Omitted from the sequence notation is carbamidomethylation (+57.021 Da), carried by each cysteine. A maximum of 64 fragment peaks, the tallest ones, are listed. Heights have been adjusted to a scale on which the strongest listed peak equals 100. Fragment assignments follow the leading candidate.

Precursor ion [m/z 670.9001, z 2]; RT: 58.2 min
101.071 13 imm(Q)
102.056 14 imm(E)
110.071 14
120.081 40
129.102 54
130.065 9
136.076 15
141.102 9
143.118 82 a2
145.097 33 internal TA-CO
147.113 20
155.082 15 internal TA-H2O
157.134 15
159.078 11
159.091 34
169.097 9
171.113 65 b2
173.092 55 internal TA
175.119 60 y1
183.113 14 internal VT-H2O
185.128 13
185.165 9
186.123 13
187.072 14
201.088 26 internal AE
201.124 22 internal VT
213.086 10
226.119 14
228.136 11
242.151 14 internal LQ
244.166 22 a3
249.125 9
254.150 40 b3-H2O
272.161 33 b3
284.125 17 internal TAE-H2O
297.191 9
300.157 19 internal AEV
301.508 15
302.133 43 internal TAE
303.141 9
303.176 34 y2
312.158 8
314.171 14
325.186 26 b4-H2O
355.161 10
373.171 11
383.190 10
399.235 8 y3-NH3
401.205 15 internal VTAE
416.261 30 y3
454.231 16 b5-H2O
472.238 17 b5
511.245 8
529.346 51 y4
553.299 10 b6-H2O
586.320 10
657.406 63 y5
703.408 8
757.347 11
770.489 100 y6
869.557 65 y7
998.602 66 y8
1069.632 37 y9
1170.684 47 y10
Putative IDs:
* AVTAEVLQLIQR - confident, 99%
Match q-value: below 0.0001 | Precursor neutral mass: 1339.786 Da | Stretches of unproven order: A1-V2

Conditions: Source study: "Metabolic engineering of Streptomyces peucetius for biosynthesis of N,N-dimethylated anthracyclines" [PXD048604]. In terms of species, the sample is from Streptomyces peucetius subsp. caesius. For digestion, trypsin was used. Fragmentation by HCD; spectra measured on Q Exactive HF.